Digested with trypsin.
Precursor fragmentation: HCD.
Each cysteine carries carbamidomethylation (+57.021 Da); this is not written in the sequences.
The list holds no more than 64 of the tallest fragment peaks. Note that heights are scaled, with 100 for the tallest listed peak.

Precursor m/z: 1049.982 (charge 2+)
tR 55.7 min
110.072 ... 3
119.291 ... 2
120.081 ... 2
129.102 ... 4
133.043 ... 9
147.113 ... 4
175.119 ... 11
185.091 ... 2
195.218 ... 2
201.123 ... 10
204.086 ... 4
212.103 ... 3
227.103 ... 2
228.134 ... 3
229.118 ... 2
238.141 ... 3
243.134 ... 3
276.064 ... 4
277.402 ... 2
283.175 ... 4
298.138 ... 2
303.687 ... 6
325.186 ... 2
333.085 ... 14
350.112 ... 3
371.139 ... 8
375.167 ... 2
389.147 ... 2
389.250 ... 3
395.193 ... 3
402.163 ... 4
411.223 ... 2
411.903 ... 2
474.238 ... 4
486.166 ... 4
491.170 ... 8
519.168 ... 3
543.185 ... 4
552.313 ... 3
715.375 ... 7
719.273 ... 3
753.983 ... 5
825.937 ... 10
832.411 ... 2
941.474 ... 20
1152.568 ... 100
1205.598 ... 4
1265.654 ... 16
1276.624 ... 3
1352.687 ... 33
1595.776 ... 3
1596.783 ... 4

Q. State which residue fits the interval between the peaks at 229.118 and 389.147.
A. It works out to 160.029, which fits cysteine (C) with carbamidomethylation (residue mass 160.031).

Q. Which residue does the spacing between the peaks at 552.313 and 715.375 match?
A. For a gap of 163.062, the match is tyrosine (Y), with residue mass 163.063.

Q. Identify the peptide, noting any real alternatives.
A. {"EVCDGWSLPNPEYYTLR": "99%"}

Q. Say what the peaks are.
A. 133.043 is imm. C(cam); 175.119 is y1; 201.123 is a2; 212.103 is internal-PN; 227.103 is internal-PE; 229.118 is b2; 276.064 is internal-CD; 325.186 is internal-LPN; 333.085 is internal-CDG; 371.139 is b3-H2O; 389.147 is b3; 389.250 is y3; 486.166 is b4-H2O; 519.168 is internal-CDGW; 543.185 is b5-H2O; 552.313 is y4; 715.375 is y5; 941.474 is y7; 1152.568 is y9; 1265.654 is y10; 1352.687 is y11; 1595.776 is y13; 1596.783 is y13 isotope

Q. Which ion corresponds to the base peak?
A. m/z 1152.568 represents y9, namely the last 9 residues (PNPEYYTLR), charge 1+.

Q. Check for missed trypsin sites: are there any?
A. No.